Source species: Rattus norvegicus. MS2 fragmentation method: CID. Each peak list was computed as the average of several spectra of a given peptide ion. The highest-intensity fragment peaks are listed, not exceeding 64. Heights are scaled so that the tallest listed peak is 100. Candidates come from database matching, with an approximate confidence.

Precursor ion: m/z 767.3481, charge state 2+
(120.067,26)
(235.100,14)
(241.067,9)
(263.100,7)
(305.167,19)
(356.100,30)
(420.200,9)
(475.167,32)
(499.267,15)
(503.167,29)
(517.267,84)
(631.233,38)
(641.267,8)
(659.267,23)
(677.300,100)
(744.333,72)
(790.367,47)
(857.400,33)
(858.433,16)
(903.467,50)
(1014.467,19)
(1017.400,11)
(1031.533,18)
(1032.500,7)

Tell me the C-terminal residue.
Lysine, K.

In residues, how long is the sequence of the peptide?
Length: 13 residues.

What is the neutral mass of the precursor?
1532.682 Da, where the mass equals 2 times (m/z − 1.00728).

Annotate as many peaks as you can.
y4 = 420.20, y5 +P = 517.27, y6 +C[+57.0215] = 677.30, y7 +L = 790.37, y8 +L = 903.47, y9 +Q = 1031.53, b3 +Q[-17.0265]ED = 356.10, b4 +F = 503.17, b5 +Q = 631.23, b6 +L = 744.33, b7 +L = 857.40, b8 +C[+57.0215] = 1017.40, y5-H2O = 499.27, y6-H2O = 659.27, y9-NH3 = 1014.47, internal DF = 263.10

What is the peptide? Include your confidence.
1) Q[-17.0265]EDFQLLC[+57.0215]PDGTK | secure

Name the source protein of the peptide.
Serotransferrin (Tf, P12346), residues 575 to 587.